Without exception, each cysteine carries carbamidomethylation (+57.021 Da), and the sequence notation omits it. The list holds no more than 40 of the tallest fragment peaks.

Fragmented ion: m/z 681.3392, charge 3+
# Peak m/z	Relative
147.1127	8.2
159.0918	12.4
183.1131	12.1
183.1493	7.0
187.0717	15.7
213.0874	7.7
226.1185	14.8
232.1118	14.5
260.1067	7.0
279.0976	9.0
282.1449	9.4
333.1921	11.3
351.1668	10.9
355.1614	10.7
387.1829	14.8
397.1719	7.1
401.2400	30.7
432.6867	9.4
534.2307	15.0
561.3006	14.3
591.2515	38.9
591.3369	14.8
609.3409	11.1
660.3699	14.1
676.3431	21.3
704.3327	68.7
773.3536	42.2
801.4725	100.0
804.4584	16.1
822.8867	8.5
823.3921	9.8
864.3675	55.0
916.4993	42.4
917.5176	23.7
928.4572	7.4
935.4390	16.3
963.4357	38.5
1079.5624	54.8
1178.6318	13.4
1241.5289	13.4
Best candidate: RFDDGICVYDPLTELTK
Confidence: very high, 99%
Modified residues: only the fixed ones | Calculated monoisotopic mass: 2040.9826 Da | Error: +6.4 ppm | Bonds covered: 9 of 16 | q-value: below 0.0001 | Observed mass: 2040.996 Da | Order not fixed by the main ion series: R1-D4, P11-L12, T13-T16
Identified fragments:
- y1, 147.1127
- int DP, 213.0874
- int CV-CO, 232.1118
- int CV, 260.1067
- int YD, 279.0976
- y7(2+), 401.2400
- b7(2+), 432.6867
- b4, 534.2307
- b5, 591.2515
- y5, 591.3369
- a6, 676.3431
- b6, 704.3327
- y7, 801.4725
- b7, 864.3675
- y8, 916.4993
- a8, 935.4390
- b8, 963.4357
- y9, 1079.5624
- y10, 1178.6318
- b10, 1241.5289

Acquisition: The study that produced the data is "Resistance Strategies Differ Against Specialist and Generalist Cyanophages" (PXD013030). Recorded for this sample: organism: Synechococcus; treatment: cyanophage infection. The enzyme used for digestion was trypsin. How were the spectra acquired? On Q Exactive, using HCD.